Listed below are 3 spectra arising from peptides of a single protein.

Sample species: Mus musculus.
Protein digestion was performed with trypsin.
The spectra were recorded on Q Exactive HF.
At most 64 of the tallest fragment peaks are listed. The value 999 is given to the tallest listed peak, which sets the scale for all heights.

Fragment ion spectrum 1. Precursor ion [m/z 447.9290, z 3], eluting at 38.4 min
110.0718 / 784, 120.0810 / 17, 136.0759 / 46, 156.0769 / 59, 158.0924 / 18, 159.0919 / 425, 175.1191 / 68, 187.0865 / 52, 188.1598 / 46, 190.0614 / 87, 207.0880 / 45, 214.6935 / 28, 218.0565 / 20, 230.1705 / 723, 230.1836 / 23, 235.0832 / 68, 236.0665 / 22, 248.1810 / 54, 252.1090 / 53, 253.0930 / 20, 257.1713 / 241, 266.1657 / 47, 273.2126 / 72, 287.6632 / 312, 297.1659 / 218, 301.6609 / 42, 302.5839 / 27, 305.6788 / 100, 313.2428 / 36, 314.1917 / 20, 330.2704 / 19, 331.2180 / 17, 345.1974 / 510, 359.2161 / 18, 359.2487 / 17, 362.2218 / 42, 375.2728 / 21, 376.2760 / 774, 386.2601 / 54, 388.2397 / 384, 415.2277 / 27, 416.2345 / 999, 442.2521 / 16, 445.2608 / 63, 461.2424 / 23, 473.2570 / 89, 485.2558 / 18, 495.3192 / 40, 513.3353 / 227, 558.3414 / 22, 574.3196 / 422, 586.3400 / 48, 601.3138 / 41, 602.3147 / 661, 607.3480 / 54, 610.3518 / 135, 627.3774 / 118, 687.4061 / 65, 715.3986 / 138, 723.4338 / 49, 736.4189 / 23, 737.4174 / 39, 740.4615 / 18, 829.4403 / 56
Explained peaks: 416.23 (b2); 110.07 (Imm-H); 376.28 (y1); 230.17 (cleaved tag); 602.31 (b3); 345.20 (b1); 159.09 (Imm-W); 574.32 (a3); 388.24 (a2); 257.17 (y2 2+); 513.34 (y2); 715.40 (b4); 610.35 (y3-NH3); 627.38 (y3); 305.68 (y3-NH3 2+); 687.41 (a4); 829.44 (b5); 252.11 (int(NH)); 723.43 (y4-NH3); 362.22 (y4-NH3 2+); 314.19 (y3 2+); 740.46 (y4); 359.25 (y1-NH3); 442.25 (precursor-NH3 3+)
Call: [TMT6plex]-DAWLNHK[TMT6plex], probability 99%

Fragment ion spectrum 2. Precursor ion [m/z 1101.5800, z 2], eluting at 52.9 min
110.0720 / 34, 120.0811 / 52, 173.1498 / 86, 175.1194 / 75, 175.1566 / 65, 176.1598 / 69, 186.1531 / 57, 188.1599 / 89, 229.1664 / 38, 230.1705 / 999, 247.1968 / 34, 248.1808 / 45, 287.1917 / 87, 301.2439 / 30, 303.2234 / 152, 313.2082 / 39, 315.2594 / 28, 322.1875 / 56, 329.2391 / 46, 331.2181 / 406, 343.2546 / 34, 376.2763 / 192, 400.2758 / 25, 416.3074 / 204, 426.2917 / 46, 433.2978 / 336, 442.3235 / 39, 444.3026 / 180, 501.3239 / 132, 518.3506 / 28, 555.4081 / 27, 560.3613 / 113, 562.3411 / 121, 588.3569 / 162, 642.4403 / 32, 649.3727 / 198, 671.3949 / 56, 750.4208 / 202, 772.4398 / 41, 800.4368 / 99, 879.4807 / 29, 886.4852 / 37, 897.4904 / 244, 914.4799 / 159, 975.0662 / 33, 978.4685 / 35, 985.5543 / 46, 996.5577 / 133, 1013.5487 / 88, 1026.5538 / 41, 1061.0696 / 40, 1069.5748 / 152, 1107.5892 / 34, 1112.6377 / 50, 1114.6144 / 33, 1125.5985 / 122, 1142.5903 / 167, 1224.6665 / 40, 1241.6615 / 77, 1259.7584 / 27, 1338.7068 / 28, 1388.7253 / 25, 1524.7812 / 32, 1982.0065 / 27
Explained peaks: 230.17 (cleaved tag); 331.22 (b1); 433.30 (y2); 897.49 (y6); 416.31 (a2); 750.42 (y5); 649.37 (y4); 376.28 (y1); 444.30 (b2); 1142.59 (b9-CH4SO); 588.36 (b4); 914.48 (b7-CH4SO); 1069.57 (precursor-CH4SO 2+); 303.22 (a1); 996.56 (y7); 501.32 (b3); 1125.60 (y8); 562.34 (y3); 560.36 (a4); 800.44 (b6-CH4SO); 1013.55 (b8-CH4SO); 1241.66 (b10-CH4SO); 671.39 (b5-CH4SO); 120.08 (Imm-F); 426.29 (b2-H2O); 1224.67 (y9); 978.47 (b7); 1107.59 (y8-H2O); 879.48 (y6-H2O); 1338.71 (y10); 1388.73 (b11-CH4SO)
Call: [TMT6plex]-TIGSM[Oxidation]ENVEVFTSEGK[TMT6plex], probability 99%

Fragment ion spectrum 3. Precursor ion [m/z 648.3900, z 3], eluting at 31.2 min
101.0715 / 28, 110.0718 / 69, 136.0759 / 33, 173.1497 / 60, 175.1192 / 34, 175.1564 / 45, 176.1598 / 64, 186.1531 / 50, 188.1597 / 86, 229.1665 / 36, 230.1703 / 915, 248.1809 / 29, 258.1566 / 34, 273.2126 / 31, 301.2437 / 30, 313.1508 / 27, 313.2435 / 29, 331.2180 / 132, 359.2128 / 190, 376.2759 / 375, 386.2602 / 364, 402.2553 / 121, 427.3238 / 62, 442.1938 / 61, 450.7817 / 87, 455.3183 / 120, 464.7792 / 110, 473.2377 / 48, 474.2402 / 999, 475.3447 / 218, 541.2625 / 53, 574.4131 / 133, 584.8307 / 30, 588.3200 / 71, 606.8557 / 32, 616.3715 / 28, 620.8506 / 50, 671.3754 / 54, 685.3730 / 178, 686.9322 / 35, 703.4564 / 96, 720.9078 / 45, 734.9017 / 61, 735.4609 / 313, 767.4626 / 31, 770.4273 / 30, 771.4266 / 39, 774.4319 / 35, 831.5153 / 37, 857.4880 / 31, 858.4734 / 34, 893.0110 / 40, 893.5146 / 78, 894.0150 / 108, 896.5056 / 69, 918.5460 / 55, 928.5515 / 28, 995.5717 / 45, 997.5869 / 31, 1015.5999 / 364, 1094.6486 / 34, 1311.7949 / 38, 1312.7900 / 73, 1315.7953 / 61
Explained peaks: 474.24 (b2); 230.17 (cleaved tag); 376.28 (y1); 1015.60 (y7); 735.46 (y9 2+); 475.34 (y2); 359.21 (b1); 685.37 (b8 2+); 574.41 (y3); 331.22 (a1); 455.32 (int(PK[TMT6plex])); 464.78 (b4 2+); 703.46 (y4); 896.51 (int(PK[TMT6plex]PSQE)); 427.32 (int(PK[TMT6plex]-CO)); 734.90 (b9 2+); 442.19 (int(PSQE)); 918.55 (y6); 541.26 (int(PSQEV)); 620.85 (b7 2+); 831.52 (y5); 686.93 (y8 2+); 997.59 (y7-H2O); 767.46 (int(PK[TMT6plex]PSQ)); 101.07 (Imm-Q); 928.55 (b4); 313.15 (int(PSQ))
Call: [TMT6plex]-EDPK[TMT6plex]PSQEVVK[TMT6plex], probability 99%

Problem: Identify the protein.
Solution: Histone-lysine N-methyltransferase Smyd1 (Smyd1, P97443).

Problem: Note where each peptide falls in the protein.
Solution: TIGSMENVEVFTSEGK (2-17), DAWLNHK (81-87), EDPKPSQEVVK (293-303).

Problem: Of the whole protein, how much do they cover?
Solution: They account for 34 of the protein's 490 residues (7%).